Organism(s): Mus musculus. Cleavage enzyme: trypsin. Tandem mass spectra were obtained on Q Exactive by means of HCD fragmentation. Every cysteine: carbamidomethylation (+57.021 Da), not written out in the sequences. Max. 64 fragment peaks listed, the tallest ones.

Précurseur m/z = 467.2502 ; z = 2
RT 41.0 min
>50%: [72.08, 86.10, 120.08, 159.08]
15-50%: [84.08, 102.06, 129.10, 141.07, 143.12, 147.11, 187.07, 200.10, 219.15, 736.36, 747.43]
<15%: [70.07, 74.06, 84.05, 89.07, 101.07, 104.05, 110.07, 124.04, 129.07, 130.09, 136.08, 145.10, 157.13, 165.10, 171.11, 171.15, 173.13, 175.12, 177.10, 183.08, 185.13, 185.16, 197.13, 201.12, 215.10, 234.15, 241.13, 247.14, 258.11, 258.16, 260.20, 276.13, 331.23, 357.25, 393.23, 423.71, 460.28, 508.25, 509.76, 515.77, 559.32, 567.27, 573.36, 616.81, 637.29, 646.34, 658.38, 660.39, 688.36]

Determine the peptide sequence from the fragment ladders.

Precursor m/z 467.2502, charge 2+, neutral mass 932.486 Da.

y ions in order from the C-terminus, measured from water plus a proton (19.018):
y1 147.11: +128.09 = K
y2 260.20: +113.09 = L/I
y3 331.23: +71.03 = A
y4 460.28: +129.05 = E
y5 573.36: +113.08 = L/I
y6 660.39: +87.03 = S
y7 747.43: +87.04 = S
From: last y ion; to: whole peptide (MH+); difference: 186.06 = a mass that would fit W, or A + D, or E + G

Combined: <gap 186.06>SSLEALK. These steps give only the mass of each gap. L = Leu or Ile.

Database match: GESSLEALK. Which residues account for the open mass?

Gap 186.06 -> GE (186.064)
Peptide mass: 932.481 Da (calculated).

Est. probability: 99%
Annotated peaks: {"y(1)": 147.11, "y(2)": 260.20, "y(3)": 331.23, "y(4)": 460.28, "y(5)": 573.36, "y(6)": 660.39, "y(7)": 747.43, "b(2)": 187.07, "y(1)-H2O": 129.10, "y(1)-NH3": 130.09, "a(2)": 159.08, "imm(E-H2O)": 84.05, "imm(K-NH3)": 84.08, "imm(L/I)": 86.10, "imm(E)": 102.06}